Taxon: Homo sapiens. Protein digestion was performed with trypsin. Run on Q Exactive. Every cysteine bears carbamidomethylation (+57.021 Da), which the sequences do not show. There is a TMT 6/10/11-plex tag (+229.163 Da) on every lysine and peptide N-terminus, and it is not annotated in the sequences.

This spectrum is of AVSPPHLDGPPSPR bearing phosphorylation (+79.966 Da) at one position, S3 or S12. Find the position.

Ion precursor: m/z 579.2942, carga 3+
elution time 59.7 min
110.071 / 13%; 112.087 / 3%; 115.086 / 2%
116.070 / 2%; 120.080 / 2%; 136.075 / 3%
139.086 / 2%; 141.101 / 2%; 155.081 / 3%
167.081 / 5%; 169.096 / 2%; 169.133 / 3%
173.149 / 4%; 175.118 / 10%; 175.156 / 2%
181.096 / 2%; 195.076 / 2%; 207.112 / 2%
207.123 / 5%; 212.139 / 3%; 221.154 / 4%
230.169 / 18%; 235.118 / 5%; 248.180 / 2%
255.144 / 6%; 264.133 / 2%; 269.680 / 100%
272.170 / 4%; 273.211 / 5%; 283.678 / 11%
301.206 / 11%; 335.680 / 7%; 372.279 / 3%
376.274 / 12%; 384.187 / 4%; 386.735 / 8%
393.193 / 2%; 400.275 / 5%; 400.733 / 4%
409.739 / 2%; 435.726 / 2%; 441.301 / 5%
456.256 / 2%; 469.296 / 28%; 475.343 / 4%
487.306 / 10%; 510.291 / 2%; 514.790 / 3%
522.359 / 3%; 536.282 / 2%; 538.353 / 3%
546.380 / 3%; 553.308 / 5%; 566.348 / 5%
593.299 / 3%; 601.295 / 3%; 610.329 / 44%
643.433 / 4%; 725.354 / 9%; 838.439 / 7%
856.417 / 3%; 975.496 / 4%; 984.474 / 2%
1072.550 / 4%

With the modification on S3 there is a fit to y6 at 610.329, y7 at 725.354 and y8 at 838.439; with it on S12 there is not. The modification lies on S3, hence AVS[Phospho]PPHLDGPPSPR.

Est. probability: 0.99
Peaks accounted for:
| m/z | ion |
|---|---|
| 175.118 | y1 |
| 272.170 | y2 |
| 456.256 | y4 |
| 553.308 | y5 |
| 610.329 | y6 |
| 725.354 | y7 |
| 838.439 | y8 |
| 975.496 | y9 |
| 1072.550 | y10 |
| 301.206 | b1 |
| 400.275 | b2 |
| 255.144 | y2-NH3 |
| 536.282 | y5-NH3 |
| 593.299 | y6-NH3 |
| 469.296 | b3-H3PO4 |
| 566.348 | b4-H3PO4 |
| 400.733 | b6-H3PO4++ |
| 514.790 | b8-H3PO4++ |
| 273.211 | a1 |
| 372.279 | a2 |
| 110.071 | imm. H |
| 112.087 | imm. R-NH3 |
| 230.169 | tag ion |